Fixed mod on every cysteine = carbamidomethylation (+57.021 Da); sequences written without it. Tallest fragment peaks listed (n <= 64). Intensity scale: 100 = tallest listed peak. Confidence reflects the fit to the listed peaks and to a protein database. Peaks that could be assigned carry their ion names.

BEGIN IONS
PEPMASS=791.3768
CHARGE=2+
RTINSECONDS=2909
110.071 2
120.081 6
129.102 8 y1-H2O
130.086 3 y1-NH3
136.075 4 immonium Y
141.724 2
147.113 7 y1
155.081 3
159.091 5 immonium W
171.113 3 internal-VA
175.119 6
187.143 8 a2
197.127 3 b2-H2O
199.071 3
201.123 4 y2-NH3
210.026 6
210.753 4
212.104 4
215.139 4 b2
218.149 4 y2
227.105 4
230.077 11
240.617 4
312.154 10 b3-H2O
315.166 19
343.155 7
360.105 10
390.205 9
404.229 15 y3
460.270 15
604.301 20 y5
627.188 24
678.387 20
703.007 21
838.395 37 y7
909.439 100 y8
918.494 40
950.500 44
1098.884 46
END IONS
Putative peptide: LTDEDVAYAAEWAK (99%)
PTMs: none
Calculated monoisotopic mass: 1580.7359 Da
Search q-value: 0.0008
Protein match: Uncharacterized protein (CHLRE_03g167250v5, A0A2K3DWU0)
Position in protein: 463-476
Species: Chlamydomonas reinhardtii
Precursor neutral mass: 1580.739 Da
Residues whose order the peaks leave open: L1-T2, D3-V6, Y8-A9, A10-E11

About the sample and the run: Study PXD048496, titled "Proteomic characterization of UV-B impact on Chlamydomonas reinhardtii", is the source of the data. Sample from Chlamydomonas reinhardtii. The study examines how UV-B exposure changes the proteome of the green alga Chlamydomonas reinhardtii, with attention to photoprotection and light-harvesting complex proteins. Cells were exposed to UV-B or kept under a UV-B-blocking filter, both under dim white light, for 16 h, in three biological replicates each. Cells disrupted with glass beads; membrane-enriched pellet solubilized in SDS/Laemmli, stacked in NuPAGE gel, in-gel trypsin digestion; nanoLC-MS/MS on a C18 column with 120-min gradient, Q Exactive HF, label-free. Sample conditions: material: cells, membrane-enriched pellet; treatment: UV-B; time: 16 h; medium: High Salt Medium. The protease used was trypsin. Analysis was carried out on Q Exactive HF.